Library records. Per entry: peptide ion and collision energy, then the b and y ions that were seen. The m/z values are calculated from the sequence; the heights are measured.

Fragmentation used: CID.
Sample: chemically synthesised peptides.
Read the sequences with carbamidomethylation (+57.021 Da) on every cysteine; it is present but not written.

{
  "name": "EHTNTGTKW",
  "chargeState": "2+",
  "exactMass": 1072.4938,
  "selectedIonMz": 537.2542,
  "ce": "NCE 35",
  "data": [[205.097, 826, "y1"], [267.109, 565, "b2"], [333.192, 261, "y2"], [353.680, 43, "y6²⁺"], [368.156, 261, "b3"], [371.162, 87, "b7²⁺"], [404.203, 739, "y7²⁺"], [434.240, 87, "y3"], [435.209, 304, "b8²⁺"], [472.733, 478, "y8²⁺"], [491.261, 522, "y4"], [592.309, 261, "y5"], [640.269, 130, "b6"], [706.352, 565, "y6"], [741.316, 304, "b7"], [807.400, 1000, "y7"], [869.411, 435, "b8"]]
}

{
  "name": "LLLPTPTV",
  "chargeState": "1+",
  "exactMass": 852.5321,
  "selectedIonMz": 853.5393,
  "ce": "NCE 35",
  "data": [[316.187, 330, "y3"], [340.259, 30, "b3"], [417.234, 20, "y4"], [514.287, 1000, "y5"], [538.360, 120, "b5"], [627.371, 200, "y6"], [736.460, 70, "b7"]]
}

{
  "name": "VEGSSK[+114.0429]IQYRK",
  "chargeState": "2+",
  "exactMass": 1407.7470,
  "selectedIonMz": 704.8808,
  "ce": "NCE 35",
  "data": [[229.118, 40, "b2"], [286.140, 20, "b3"], [303.214, 60, "y2"], [466.277, 180, "y3"], [475.283, 20, "y6²⁺"], [518.799, 90, "y7²⁺"], [553.777, 20, "b9²⁺"], [562.315, 110, "y8²⁺"], [590.825, 1000, "y9²⁺"], [594.336, 230, "y4"], [631.828, 60, "b10²⁺"], [655.347, 180, "y10²⁺"], [815.426, 80, "b7"], [943.484, 40, "b8"], [949.558, 70, "y6"], [1036.590, 70, "y7"], [1106.548, 40, "b9"], [1123.622, 20, "y8"], [1180.643, 110, "y9"], [1262.649, 20, "b10"]]
}

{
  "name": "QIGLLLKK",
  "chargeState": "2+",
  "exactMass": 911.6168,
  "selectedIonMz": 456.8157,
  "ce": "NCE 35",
  "data": [[147.113, 190, "y1"], [242.150, 210, "b2"], [275.208, 140, "y2"], [299.171, 20, "b3"], [336.244, 40, "y6²⁺"], [383.763, 90, "b7²⁺"], [388.292, 110, "y3"], [392.786, 50, "y7²⁺"], [412.255, 30, "b4"], [501.376, 170, "y4"], [525.340, 50, "b5"], [614.460, 30, "y5"], [638.424, 70, "b6"], [671.481, 1000, "y6"], [766.519, 200, "b7"], [784.565, 50, "y7"]]
}